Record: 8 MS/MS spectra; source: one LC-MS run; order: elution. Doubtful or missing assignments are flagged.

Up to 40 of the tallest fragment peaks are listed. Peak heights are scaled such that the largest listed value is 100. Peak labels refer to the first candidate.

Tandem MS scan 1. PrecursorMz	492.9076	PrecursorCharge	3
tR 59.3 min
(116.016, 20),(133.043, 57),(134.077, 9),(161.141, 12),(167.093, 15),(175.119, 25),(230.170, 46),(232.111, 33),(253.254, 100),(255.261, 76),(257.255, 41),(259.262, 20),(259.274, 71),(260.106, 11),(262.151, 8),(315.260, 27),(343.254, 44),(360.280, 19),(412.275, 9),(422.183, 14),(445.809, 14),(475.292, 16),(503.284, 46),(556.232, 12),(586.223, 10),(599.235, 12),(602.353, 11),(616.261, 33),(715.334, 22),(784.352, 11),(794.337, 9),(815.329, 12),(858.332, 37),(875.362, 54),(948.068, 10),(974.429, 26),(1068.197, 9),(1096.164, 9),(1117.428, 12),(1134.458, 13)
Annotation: y1 +R at 175.119, y2 +S at 262.151, y3 +C[Carbamidomethyl] at 422.183, y4 +H[Carbamidomethyl] at 616.261, y5 +V at 715.334, y6 +C[Carbamidomethyl] at 875.362, y7 +V at 974.429, y8 +C[Carbamidomethyl] at 1134.458, b1 +[TMT6plex]-L at 343.254, b2 +C[Carbamidomethyl] at 503.284, b3 +V at 602.353, y4-NH3 at 599.235, y6-NH3 at 858.332, y8-NH3 at 1117.428, a1 at 315.260, a2 at 475.292, imm C(cam) at 133.043, intact tag at 230.170
Leading candidate: [TMT6plex]-LC[Carbamidomethyl]VC[Carbamidomethyl]VH[Carbamidomethyl]C[Carbamidomethyl]SR (90%)
Modified residues: a TMT 6/10/11-plex tag on the N-terminus, carbamidomethylation on C2, carbamidomethylation on C4, carbamidomethylation on H6 and carbamidomethylation on C7; Elemental formula: C56[13C]4H102N19[15N]O17S3; Share of listed intensity explained: 49%; Precursor neutral mass: 1475.701 Da

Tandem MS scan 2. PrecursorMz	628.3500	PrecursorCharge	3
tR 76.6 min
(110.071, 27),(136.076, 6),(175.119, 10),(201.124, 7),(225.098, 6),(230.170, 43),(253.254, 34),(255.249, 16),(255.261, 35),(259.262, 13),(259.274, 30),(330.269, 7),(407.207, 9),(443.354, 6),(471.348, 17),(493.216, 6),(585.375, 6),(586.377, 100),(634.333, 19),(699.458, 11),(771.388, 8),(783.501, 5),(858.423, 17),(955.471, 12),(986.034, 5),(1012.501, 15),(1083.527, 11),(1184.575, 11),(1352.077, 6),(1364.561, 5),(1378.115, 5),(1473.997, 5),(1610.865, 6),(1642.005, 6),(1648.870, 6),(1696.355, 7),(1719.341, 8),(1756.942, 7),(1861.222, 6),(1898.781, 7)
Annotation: y1 +R at 175.119, y3 +MT at 407.207, y5 +NL at 634.333, y6 +H at 771.388, y7 +S at 858.423, y8 +P at 955.471, y9 +G at 1012.501, y10 +A at 1083.527, y11 +T at 1184.575, b2 +K[TMT6plex]L at 471.348, b3 +D at 586.377, b4 +I at 699.458, a1 at 330.269, a2 at 443.354, internal-SH at 225.098, imm H at 110.071, intact tag at 230.170
Leading candidate: K[TMT6plex]LDITAGPSHNLMTR (98%)
Modified residues: a TMT 6/10/11-plex tag on K1; Elemental formula: C78[13C]4H140N23[15N]O24S; Share of listed intensity explained: 58%; Precursor neutral mass: 1882.028 Da

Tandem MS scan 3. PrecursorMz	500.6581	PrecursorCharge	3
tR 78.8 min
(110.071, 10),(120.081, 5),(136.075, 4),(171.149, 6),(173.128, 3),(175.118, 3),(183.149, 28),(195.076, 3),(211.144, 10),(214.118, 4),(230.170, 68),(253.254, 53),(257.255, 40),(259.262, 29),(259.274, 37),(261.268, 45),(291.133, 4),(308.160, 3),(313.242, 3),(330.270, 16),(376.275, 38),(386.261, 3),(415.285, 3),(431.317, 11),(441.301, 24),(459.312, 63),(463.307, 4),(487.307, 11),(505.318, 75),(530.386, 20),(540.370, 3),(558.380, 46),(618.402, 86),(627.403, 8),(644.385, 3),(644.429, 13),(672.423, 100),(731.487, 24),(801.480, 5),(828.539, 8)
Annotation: y1 +K[TMT6plex] at 376.275, y2 +E at 505.318, y3 +I at 618.402, y4 +L at 731.487, y5 +P at 828.539, b2 +K[TMT6plex]T at 459.312, b3 +V at 558.380, b4 +N at 672.423, y2-H2O at 487.307, b2-H2O at 441.301, b3-H2O at 540.370, a1 at 330.270, a2 at 431.317, a3 at 530.386, a4 at 644.429, internal-PL-CO at 183.149, internal-PL at 211.144, internal-VN at 214.118, intact tag at 230.170
Leading candidate: K[TMT6plex]TVNPLIEK[TMT6plex] (98%)
Modified residues: a TMT 6/10/11-plex tag on K1 and a TMT 6/10/11-plex tag on K9; Elemental formula: C63[13C]8H124N14[15N]2O18; Share of listed intensity explained: 70%; Precursor neutral mass: 1498.952 Da

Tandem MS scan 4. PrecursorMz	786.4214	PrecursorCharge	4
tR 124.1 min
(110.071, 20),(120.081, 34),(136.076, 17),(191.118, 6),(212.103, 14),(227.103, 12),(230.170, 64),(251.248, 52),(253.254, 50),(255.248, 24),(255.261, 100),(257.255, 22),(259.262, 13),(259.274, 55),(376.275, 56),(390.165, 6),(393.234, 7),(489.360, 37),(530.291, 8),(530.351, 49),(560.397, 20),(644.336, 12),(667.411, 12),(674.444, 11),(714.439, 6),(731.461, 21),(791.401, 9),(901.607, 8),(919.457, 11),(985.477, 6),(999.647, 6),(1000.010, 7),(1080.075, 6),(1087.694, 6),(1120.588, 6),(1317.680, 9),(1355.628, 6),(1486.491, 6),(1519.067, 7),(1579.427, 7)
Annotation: y1 +K[TMT6plex] at 376.275, y2 +I at 489.360, y3 +A at 560.397, y4 +N at 674.444, y5 +G at 731.461, b1 +[TMT6plex]-Y at 393.234, b2 +H at 530.291, b3 +N at 644.336, b4 +F at 791.401, b5 +Q at 919.457, b12++ at 1000.010, y5-NH3 at 714.439, internal-PEY at 390.165, imm H at 110.071, imm F at 120.081, imm Y at 136.076, intact tag at 230.170
Leading candidate: [TMT6plex]-YHNFQK[TMT6plex]PEYAFDLDNAGNAIK[TMT6plex] (99%)
Modified residues: a TMT 6/10/11-plex tag on the N-terminus, a TMT 6/10/11-plex tag on K6 and a TMT 6/10/11-plex tag on K21; Elemental formula: C136[13C]12H219N32[15N]3O40; Share of listed intensity explained: 42%; Precursor neutral mass: 3141.656 Da

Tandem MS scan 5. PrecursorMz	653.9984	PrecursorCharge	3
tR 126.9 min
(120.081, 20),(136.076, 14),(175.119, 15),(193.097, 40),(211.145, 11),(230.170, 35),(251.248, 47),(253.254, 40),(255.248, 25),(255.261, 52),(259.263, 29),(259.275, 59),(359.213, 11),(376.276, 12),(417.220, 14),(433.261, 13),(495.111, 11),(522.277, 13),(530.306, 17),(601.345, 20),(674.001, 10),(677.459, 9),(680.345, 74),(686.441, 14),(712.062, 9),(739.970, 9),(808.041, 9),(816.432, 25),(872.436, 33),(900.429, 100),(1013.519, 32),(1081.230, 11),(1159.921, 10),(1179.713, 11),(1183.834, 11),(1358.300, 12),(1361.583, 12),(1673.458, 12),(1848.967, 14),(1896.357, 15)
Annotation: no ion series assigned
Leading candidate: not identified
Precursor neutral mass: 1958.973 Da

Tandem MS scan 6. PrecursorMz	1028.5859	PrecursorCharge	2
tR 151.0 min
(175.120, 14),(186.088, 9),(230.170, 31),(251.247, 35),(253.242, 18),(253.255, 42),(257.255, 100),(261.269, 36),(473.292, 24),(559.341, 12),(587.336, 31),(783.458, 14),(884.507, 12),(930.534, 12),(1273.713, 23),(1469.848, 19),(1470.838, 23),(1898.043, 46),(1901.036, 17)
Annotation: y1 +R at 175.120, y9 at 930.534, y12 +TIE at 1273.713, y14 +PV at 1469.848, b2 +DK[TMT6plex] at 473.292, b3 +N at 587.336, b5 +PV at 783.458, b6 +T at 884.507, a3 at 559.341, intact tag at 230.170
Leading candidate: DK[TMT6plex]NPVTIETVLGSIANR (90%)
Modified residues: a TMT 6/10/11-plex tag on K2; Elemental formula: C86[13C]4H155N24[15N]O29; Share of listed intensity explained: 37%; Precursor neutral mass: 2055.157 Da

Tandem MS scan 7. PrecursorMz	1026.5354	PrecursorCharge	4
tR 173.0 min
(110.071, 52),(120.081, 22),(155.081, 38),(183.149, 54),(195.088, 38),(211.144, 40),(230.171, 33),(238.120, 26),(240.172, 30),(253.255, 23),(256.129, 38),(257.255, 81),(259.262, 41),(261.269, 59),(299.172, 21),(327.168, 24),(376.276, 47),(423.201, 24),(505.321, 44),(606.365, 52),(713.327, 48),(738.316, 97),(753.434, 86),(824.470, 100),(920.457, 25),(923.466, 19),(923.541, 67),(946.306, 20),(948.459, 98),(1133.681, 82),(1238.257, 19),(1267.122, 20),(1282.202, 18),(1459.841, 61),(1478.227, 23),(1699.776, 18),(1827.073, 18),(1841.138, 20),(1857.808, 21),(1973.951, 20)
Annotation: y1 +K[TMT6plex] at 376.276, y2 +E at 505.321, y3 +T at 606.365, y4 +F at 753.434, y5 +A at 824.470, y6 +V at 923.541, y8 +PI at 1133.681, y12 at 1459.841, b2 +HG at 195.088, b4 +ID at 423.201, b7 +SNN at 738.316, b9 +PL at 948.459, a9 at 920.457, internal-GP at 155.081, internal-PL-CO at 183.149, internal-PL at 211.144, internal-PTG-H2O at 238.120, internal-PTG at 256.129, internal-PTGA at 327.168, internal-PYSHLD at 713.327, imm H at 110.071, imm F at 120.081, intact tag at 230.171
Leading candidate: HGIDSNNPLPYSHLDIAGSSGPFPGIPTGAPIVAFTEK[TMT6plex] (90%)
Modified residues: a TMT 6/10/11-plex tag on K38; Elemental formula: C184[13C]4H285N46[15N]O56; Share of listed intensity explained: 72%; Precursor neutral mass: 4102.112 Da

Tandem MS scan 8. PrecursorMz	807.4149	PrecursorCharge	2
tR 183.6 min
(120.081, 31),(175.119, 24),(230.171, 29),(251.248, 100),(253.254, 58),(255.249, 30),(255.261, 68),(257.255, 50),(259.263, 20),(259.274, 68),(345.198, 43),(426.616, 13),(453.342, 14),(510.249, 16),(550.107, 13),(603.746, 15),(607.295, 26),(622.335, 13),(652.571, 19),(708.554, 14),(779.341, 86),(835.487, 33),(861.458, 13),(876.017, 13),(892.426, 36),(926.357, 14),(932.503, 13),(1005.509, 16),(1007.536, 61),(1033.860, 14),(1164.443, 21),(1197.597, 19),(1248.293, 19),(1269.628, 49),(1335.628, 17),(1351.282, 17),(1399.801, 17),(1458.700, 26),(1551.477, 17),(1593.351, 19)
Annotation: y1 +R at 175.119, y4 +FMG at 510.249, y7 +LLV at 835.487, y9 +GD at 1007.536, y11 +FN[Deamidated] at 1269.628, b1 +[TMT6plex]-D at 345.198, b3 +FN[Deamidated] at 607.295, b5 +GD at 779.341, b6 +L at 892.426, b7 +L at 1005.509, y8-H2O at 932.503, imm F at 120.081, intact tag at 230.171
Leading candidate: [TMT6plex]-DFN[Deamidated]GDLLVFMGR (99%)
Modified residues: a TMT 6/10/11-plex tag on the N-terminus and deamidation on N3; Elemental formula: C70[13C]4H113N16[15N]O21S; Share of listed intensity explained: 39%; Precursor neutral mass: 1612.815 Da

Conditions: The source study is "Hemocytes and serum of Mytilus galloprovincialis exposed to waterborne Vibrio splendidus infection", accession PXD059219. The sample was prepared from Mytilus galloprovincialis. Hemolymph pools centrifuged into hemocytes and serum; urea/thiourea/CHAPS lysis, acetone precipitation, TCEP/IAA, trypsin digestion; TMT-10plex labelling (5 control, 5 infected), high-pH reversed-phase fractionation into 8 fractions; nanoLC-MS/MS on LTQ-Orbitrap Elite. Sample conditions: run type: fraction series; material: hemocytes; tmt mix: 5 control and 5 Vibrio splendidus infected pools; fraction: high pH fraction 6. The proteins were cleaved with trypsin. The instrument in this experiment was LTQ Orbitrap Elite.